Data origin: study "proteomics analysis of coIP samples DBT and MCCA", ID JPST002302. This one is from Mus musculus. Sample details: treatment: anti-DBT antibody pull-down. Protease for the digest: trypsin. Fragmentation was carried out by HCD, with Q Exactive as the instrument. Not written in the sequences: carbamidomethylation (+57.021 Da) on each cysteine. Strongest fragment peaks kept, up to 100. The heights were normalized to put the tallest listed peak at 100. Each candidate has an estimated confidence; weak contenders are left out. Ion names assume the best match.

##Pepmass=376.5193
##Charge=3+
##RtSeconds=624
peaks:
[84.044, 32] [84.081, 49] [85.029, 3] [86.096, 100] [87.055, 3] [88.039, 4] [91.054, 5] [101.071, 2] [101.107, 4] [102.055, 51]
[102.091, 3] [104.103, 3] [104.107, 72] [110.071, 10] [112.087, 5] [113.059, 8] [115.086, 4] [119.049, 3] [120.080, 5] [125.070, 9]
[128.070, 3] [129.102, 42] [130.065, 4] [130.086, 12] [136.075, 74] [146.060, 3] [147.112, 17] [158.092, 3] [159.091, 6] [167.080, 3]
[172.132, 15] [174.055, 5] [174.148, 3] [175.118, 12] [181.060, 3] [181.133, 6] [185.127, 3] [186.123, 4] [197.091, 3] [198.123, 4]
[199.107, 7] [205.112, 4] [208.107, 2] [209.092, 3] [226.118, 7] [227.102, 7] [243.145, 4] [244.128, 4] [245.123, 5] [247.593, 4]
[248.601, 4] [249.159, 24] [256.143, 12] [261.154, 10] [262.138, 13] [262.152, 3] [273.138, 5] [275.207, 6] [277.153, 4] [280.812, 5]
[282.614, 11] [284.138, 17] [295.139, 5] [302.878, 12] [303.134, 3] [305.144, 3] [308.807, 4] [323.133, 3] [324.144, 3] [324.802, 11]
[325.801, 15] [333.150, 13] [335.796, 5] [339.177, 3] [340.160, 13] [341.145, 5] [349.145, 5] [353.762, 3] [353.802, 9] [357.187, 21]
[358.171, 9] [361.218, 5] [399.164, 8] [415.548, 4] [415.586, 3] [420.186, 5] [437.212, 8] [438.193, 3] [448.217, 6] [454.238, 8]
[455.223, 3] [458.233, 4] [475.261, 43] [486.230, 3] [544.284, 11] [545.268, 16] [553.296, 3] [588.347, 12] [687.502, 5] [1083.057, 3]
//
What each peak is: 147.11 is y(1) +K, 262.14 is y(2) +N(+0.98), 448.22 is y(3) +W, 545.27 is y(4) +P, 273.14 is y(4)++, 243.15 is b(2) +KN, 357.19 is b(3) +N, 454.24 is b(4) +P, 129.10 is y(1)-H2O, 130.09 is y(1)-NH3, 244.13 is y(2)-H2O, 226.12 is b(2)-NH3, 339.18 is b(3)-H2O, 340.16 is b(3)-NH3, 437.21 is b(4)-NH3, 101.11 is a(1), 84.04 is imm(E-H2O), 84.08 is imm(K-NH3), 87.06 is imm(N), 102.06 is imm(E), 159.09 is imm(W)
Call: KNNPEPWN(+0.98)K
Certainty: good, 90%
Molecular formula: C50H74N14O16; Calculated mass: 1126.5407 Da; Error: -4.1 ppm; Explained intensity: 31%; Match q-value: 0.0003; Taxon: Mus musculus; Stretches of unproven order: K1-N2